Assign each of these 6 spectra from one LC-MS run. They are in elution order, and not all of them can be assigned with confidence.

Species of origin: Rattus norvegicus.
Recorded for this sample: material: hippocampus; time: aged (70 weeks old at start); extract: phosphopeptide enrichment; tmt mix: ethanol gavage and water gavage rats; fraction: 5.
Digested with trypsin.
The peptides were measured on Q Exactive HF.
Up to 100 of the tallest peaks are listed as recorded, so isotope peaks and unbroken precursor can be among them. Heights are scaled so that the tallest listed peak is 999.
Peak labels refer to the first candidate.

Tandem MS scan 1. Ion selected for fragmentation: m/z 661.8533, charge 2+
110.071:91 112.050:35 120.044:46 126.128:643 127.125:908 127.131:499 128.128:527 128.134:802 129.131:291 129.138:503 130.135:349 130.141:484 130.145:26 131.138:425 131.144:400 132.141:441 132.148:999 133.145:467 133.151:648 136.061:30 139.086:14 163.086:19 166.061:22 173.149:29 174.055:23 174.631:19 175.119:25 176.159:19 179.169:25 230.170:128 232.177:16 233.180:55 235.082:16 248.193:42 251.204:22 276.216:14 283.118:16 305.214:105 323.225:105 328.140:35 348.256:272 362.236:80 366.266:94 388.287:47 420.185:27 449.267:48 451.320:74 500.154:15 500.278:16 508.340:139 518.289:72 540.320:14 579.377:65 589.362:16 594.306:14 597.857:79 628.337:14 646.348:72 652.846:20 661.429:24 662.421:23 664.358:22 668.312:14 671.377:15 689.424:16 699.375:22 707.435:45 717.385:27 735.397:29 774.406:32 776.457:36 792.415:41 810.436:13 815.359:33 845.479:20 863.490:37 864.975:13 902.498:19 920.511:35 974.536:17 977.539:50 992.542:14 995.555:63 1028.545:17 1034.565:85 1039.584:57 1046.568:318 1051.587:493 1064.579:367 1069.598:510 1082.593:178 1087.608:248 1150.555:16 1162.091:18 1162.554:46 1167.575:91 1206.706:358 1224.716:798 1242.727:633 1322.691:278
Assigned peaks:
- 126.13: reporter ion
- 127.13: reporter ion
- 127.13: reporter ion
- 128.13: reporter ion
- 128.13: reporter ion
- 129.13: reporter ion
- 129.14: reporter ion
- 130.14: reporter ion
- 130.14: reporter ion
- 130.15: reporter ion
- 131.14: reporter ion
- 131.14: reporter ion
- 132.14: reporter ion
- 132.15: reporter ion
- 133.15: reporter ion
- 133.15: reporter ion
- 305.21: cleaved tag
- 362.24: b1
- 449.27: b2
- 451.32: y1
- 508.34: y2
- 518.29: b3-H3PO4
- 579.38: y3
- 646.35: b4-H3PO4
- 652.85: prec-H2O²⁺
- 689.42: y4-H2O
- 707.44: y4
- 717.39: b5-H3PO4
- 774.41: b6-H3PO4
- 776.46: y5-H3PO4
- 815.36: b5
- 863.49: y6-H3PO4
- 1322.69: prec
Match: [TMTpro]-GSS[Phospho]QAGK[TMTpro]
Certainty: 0.90
Elemental formula: C40[13C]14H94N11[15N]4O20P | Explained intensity: 61%

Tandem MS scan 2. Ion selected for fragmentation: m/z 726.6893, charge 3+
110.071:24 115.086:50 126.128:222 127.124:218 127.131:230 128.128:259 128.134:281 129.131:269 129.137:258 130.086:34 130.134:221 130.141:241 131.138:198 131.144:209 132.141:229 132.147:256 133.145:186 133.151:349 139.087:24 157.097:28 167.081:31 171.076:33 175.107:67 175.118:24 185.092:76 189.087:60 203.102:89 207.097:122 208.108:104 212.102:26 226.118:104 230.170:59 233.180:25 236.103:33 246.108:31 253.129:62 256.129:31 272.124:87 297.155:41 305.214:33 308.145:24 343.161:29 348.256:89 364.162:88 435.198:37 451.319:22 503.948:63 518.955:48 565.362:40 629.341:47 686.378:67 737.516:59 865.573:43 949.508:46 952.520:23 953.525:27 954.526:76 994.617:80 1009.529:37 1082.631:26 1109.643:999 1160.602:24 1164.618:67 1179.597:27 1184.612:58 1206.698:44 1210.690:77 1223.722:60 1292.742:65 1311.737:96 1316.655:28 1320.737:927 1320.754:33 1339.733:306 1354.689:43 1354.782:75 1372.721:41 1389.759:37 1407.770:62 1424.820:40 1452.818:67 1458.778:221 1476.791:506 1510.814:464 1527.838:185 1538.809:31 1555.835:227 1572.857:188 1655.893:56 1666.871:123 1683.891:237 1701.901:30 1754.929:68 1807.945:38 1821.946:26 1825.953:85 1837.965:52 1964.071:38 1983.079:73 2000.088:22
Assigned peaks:
- 126.13: reporter ion
- 127.12: reporter ion
- 127.13: reporter ion
- 128.13: reporter ion
- 128.13: reporter ion
- 129.13: reporter ion
- 129.14: reporter ion
- 130.13: reporter ion
- 130.14: reporter ion
- 131.14: reporter ion
- 131.14: reporter ion
- 132.14: reporter ion
- 132.15: reporter ion
- 133.15: reporter ion
- 133.15: reporter ion
- 189.09: y2-H2O
- 207.10: y2
- 297.16: int PQA
- 305.21: cleaved tag
- 308.15: y3
- 737.52: b1
- 865.57: b2
- 994.62: b3
- 1109.64: b4
- 1206.70: b5
- 1292.74: a6
- 1320.74: b6
- 1389.76: b7-H2O
- 1407.77: b7
- 1476.79: b8-H3PO4
- 1701.90: b10-H3PO4
Match: [TMTpro]-K[TMTpro]QEDPNSS[Phospho]PQATTS
Certainty: 0.95
Elemental formula: C75[13C]14H147N20[15N]4O36P | Explained intensity: 58%

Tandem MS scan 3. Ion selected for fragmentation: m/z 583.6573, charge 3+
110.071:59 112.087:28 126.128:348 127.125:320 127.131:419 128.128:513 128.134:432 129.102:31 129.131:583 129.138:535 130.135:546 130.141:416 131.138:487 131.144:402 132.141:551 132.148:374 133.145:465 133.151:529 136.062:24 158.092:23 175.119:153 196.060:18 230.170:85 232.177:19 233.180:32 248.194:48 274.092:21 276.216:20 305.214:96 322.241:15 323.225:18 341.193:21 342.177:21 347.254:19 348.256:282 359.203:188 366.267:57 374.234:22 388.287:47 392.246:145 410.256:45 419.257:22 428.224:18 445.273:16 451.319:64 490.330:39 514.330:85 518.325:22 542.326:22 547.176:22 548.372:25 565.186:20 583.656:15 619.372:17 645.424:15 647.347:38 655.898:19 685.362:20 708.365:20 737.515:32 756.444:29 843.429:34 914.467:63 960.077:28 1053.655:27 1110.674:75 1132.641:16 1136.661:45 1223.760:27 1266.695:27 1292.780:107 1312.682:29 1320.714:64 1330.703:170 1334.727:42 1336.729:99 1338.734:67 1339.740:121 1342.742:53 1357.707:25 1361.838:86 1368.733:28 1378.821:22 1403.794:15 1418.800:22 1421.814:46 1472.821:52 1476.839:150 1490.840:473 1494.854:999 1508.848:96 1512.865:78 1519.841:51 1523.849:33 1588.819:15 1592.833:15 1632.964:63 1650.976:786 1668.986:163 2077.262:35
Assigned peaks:
- 112.09: immonium R-NH3
- 126.13: reporter ion
- 127.13: reporter ion
- 127.13: reporter ion
- 128.13: reporter ion
- 128.13: reporter ion
- 129.13: reporter ion
- 129.14: reporter ion
- 130.14: reporter ion
- 130.14: reporter ion
- 131.14: reporter ion
- 131.14: reporter ion
- 132.14: reporter ion
- 132.15: reporter ion
- 133.15: reporter ion
- 133.15: reporter ion
- 158.09: y1-NH3
- 175.12: y1
- 305.21: cleaved tag
- 341.19: y3-H2O
- 342.18: y3-NH3
- 359.20: y3
- 428.22: y4-H3PO4
- 518.33: b5-H2O²⁺
- 583.66: prec³⁺
- 685.36: y7-H3PO4
- 737.52: b1
- 843.43: y9-H3PO4
- 914.47: y10-H3PO4
- 1053.66: b5
- 1110.67: b6
- 1223.76: b7
- 1292.78: b8-H3PO4
Match: [TMTpro]-K[TMTpro]ASASGLS[Phospho]PSR
Certainty: 0.98
Elemental formula: C59[13C]14H128N17[15N]4O25P | Explained intensity: 59%

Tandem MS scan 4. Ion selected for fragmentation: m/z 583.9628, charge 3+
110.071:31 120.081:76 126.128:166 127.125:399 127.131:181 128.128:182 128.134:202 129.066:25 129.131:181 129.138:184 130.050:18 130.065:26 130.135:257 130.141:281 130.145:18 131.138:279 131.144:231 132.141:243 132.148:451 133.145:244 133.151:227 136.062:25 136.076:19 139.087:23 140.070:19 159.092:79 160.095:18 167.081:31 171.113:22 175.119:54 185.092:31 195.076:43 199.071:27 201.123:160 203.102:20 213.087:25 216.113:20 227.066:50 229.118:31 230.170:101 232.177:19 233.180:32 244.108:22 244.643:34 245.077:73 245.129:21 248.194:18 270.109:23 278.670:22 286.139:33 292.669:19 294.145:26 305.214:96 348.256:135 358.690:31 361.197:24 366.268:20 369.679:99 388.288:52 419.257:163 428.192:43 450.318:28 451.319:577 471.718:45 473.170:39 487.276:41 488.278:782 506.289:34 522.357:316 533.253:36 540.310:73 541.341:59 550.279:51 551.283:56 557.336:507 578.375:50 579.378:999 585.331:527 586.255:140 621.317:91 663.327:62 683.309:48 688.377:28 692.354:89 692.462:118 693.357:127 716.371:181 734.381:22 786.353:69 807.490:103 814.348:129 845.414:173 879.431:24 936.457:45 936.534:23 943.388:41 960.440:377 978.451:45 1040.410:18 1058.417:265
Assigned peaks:
- 126.13: reporter ion
- 127.13: reporter ion
- 127.13: reporter ion
- 128.13: reporter ion
- 128.13: reporter ion
- 129.07: int GA
- 129.13: reporter ion
- 129.14: reporter ion
- 130.14: reporter ion
- 130.14: reporter ion
- 130.15: reporter ion
- 131.14: reporter ion
- 131.14: reporter ion
- 132.14: reporter ion
- 132.15: reporter ion
- 133.15: reporter ion
- 133.15: reporter ion
- 171.11: int LG
- 201.12: int DL-CO
- 227.07: int ED-H2O
- 229.12: int DL
- 245.08: int ED
- 286.14: int DLG
- 305.21: cleaved tag
- 419.26: b1
- 451.32: y1
- 473.17: int PMED
- 488.28: b2-H3PO4
- 522.36: y2
- 579.38: y3
- 586.26: b2
- 683.31: b3
- 692.46: y4
- 716.37: b4-H3PO4
- 786.35: a4
- 807.49: y5
- 814.35: b4
- 845.41: b5-H3PO4
- 936.53: y6
- 943.39: b5
- 960.44: b6-H3PO4
- 1040.41: b6-H2O
- 1058.42: b6
Match: [TMTpro]-NS[Phospho]PMEDLGAK[TMTpro]
Certainty: 0.99
Elemental formula: C59[13C]14H123N14[15N]4O26PS | Explained intensity: 72%

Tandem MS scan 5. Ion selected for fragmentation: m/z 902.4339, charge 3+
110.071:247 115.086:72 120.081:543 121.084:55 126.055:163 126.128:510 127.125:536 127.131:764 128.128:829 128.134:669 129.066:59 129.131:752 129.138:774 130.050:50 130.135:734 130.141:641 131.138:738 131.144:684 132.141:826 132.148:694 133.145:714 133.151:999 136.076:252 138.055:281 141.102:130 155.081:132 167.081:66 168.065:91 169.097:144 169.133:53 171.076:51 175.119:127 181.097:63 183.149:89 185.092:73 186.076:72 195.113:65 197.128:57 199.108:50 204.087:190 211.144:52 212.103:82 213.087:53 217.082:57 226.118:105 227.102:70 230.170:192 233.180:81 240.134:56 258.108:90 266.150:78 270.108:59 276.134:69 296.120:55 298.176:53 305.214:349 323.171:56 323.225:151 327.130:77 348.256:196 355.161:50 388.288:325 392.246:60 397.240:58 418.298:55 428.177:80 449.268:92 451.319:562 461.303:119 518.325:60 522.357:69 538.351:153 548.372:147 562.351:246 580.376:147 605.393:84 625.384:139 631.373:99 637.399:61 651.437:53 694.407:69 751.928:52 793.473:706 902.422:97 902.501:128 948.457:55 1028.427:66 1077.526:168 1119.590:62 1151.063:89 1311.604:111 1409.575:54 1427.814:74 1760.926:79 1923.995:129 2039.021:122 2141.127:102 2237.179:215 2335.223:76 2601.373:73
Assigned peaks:
- 120.08: immonium F
- 121.08: immonium F isotope
- 126.13: reporter ion
- 127.13: reporter ion
- 127.13: reporter ion
- 128.13: reporter ion
- 128.13: reporter ion
- 129.13: reporter ion
- 129.14: reporter ion
- 130.14: reporter ion
- 130.14: reporter ion
- 131.14: reporter ion
- 131.14: reporter ion
- 132.14: reporter ion
- 132.15: reporter ion
- 133.15: reporter ion
- 133.15: reporter ion
- 305.21: cleaved tag
- 392.25: b1
- 397.24: y5²⁺
- 449.27: b2
- 451.32: y1
- 538.35: y2
- 625.38: y3
- 631.37: b4-H3PO4
- 793.47: y5
- 948.46: b7-H3PO4
- 1028.43: b7-H2O
- 1311.60: b10-H3PO4
- 1409.58: b10
Match: [TMTpro]-SGS[Phospho]IDDSFTDFQEVPASSK[TMTpro]
Certainty: 0.95
Elemental formula: C102[13C]14H180N23[15N]4O44P | Explained intensity: 66%

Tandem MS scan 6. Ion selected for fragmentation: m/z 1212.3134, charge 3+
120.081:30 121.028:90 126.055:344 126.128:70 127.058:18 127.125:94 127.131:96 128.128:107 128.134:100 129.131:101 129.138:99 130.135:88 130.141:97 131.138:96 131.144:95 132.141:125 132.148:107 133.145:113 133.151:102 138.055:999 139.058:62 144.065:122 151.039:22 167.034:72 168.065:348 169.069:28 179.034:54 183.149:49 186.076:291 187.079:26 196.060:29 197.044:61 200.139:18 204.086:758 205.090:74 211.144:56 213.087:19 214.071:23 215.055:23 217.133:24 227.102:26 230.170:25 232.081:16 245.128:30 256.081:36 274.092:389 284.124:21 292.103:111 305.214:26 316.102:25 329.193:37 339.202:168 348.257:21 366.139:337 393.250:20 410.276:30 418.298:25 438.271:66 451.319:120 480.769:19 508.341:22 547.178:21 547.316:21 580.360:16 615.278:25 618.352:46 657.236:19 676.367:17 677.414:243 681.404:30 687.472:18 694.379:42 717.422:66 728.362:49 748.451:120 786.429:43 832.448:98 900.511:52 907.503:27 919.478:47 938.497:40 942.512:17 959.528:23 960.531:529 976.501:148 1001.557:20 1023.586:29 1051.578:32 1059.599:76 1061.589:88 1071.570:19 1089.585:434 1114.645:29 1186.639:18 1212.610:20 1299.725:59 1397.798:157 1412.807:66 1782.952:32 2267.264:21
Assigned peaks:
- 120.08: immonium F
- 126.13: reporter ion
- 127.13: reporter ion
- 127.13: reporter ion
- 128.13: reporter ion
- 128.13: reporter ion
- 129.13: reporter ion
- 129.14: reporter ion
- 130.14: reporter ion
- 130.14: reporter ion
- 131.14: reporter ion
- 131.14: reporter ion
- 132.14: reporter ion
- 132.15: reporter ion
- 133.15: reporter ion
- 133.15: reporter ion
- 284.12: int PDA
- 305.21: cleaved tag
- 339.20: int PLQ
- 438.27: int PLQV
- 451.32: y1
- 480.77: y6²⁺
- 547.32: b3
- 580.36: y2
- 618.35: b4
- 677.41: y3
- 717.42: b5
- 748.45: y4
- 832.45: b6
- 919.48: b7
- 942.51: y6-H2O
- 960.53: y6
- 976.50: b8
- 1059.60: y7
- 1061.59: a9
- 1071.57: b9-H2O
- 1089.59: b9
- 1186.64: b10
- 1299.73: b11
- 1397.80: y10
- 1412.81: b12
- 1782.95: b16-H3PO4
Match: [TMTpro]-GGQAVDSGIPLLS[Phospho]VSDPFIPLQVPDAPEK[TMTpro]
Certainty: 0.55
Competing matches: [TMTpro]-GGQAVDSGIPLLSVS[Phospho]DPFIPLQVPDAPEK[TMTpro] (0.45)